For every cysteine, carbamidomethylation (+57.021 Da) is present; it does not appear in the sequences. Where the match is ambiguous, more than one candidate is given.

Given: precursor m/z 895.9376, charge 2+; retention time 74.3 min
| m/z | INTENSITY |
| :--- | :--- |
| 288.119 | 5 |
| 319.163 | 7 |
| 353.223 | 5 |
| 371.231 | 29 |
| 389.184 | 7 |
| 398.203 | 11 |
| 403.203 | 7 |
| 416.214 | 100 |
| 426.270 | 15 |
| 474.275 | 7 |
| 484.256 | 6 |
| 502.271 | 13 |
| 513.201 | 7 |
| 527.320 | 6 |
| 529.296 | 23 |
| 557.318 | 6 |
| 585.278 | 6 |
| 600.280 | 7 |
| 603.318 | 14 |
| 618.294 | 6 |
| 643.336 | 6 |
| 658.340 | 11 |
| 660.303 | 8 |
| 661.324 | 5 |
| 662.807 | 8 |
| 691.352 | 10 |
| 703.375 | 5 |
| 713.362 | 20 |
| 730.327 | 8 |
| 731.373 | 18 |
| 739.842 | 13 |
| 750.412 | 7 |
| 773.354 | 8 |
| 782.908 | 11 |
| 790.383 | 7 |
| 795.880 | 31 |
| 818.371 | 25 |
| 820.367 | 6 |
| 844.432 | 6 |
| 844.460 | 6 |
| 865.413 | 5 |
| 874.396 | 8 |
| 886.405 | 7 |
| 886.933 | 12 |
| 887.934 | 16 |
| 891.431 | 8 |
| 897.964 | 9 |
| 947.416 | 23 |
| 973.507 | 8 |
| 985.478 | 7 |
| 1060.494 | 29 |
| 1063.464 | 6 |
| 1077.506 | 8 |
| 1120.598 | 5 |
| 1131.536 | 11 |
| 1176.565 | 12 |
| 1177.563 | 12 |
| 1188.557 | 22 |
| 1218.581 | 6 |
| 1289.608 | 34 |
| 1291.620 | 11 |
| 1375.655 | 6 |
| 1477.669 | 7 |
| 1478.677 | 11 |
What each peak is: y3 (319.163); b4-H2O (353.223); b4 (371.231); y4-H2O (398.203); int. IGMT (403.203); y4 (416.214); a5 (474.275); b5-H2O (484.256); b5 (502.271); y5 (529.296); b6 (603.318); y6 (658.340); b8-H2O (713.362); y14-H2O^2 (730.327); b8 (731.373); y15^2 (795.880); y7 (818.371); b9 (844.460); parent-H2O^2 (886.933); y8 (947.416); b10 (973.507); y9 (1060.494); y10 (1131.536); y11 (1188.557); y12 (1289.608); b13 (1375.655); y14 (1477.669); y14 M+1 (1478.677)
Interpretation: SLIGMTGALECELPN[Deamidated]GK
ID confidence: probable, 95%
Other possibilities: none
PTMs: deamidation on N15 | Elemental formula: C75H127N19O27S2 | Theoretical neutral mass: 1789.8590 Da | Error: +0.9 ppm | Residues the ladder does not order: S1-L2, N15-K17

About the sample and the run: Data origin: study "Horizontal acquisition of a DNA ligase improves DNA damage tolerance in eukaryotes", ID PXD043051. The biological material was derived from Adineta vaga. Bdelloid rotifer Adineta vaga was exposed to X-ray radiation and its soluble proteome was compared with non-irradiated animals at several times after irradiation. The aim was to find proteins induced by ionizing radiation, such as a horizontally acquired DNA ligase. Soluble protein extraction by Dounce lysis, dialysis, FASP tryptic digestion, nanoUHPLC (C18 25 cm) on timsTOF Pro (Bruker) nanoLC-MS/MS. Experimental condition: material: whole animal soluble protein extract. The digest was prepared with trypsin. These spectra were measured on timsTOF Pro.